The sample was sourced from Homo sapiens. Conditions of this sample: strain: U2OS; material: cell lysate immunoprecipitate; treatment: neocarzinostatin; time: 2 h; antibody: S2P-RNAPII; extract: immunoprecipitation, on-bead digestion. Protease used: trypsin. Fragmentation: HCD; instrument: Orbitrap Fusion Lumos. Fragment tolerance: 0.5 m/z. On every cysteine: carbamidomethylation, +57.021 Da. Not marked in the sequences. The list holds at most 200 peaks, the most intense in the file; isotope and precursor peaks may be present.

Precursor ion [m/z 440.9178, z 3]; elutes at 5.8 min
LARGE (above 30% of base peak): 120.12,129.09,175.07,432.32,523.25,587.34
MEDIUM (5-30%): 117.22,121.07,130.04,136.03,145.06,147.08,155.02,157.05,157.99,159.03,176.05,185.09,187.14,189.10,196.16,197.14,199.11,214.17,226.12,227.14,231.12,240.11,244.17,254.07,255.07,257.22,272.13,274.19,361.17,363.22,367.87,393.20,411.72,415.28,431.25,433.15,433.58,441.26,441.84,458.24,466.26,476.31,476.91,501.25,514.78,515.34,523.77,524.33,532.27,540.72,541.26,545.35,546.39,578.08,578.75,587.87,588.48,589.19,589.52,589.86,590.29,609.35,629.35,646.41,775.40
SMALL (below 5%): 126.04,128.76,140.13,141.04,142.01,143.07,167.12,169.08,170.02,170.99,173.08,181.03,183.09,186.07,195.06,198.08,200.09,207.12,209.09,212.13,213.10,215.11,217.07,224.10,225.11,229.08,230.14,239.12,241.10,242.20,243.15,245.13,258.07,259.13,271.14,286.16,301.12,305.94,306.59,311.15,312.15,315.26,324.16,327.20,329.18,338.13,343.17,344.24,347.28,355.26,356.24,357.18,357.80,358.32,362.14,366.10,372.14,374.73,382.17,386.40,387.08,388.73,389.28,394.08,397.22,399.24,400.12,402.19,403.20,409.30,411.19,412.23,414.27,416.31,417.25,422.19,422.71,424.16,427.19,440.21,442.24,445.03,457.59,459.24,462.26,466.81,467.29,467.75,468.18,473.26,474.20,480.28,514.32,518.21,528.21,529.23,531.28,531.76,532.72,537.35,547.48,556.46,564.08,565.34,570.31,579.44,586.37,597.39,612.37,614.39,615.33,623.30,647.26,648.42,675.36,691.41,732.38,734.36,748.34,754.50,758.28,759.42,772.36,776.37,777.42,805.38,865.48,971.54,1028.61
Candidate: FKNRETIASVR
Confidence: secure
Molecular formula: C57H97N19O17
Mass error: +0.4 ppm
Matched intensity: 27%
Backbone bonds with an ion: 9 of 10
Protein: DNA-directed RNA polymerase II subunit RPB4 (POLR2D, O15514)
Position in protein: 74-84
Observed mass: 1319.732 Da
Residues whose order the peaks leave open: N3-R4
Assignments:
120.12	immonium F
432.32	y4+
175.07	y1+
523.25	y9++
587.34	y10++
361.17	y3+
545.35	y5+
157.99	y1-NH3+
514.78	y9-NH3++ or y9-H2O++
274.19	y2+
775.40	y7+
433.15	y4+ isotope
646.41	y6+
675.36	b5+
647.26	y6+ isotope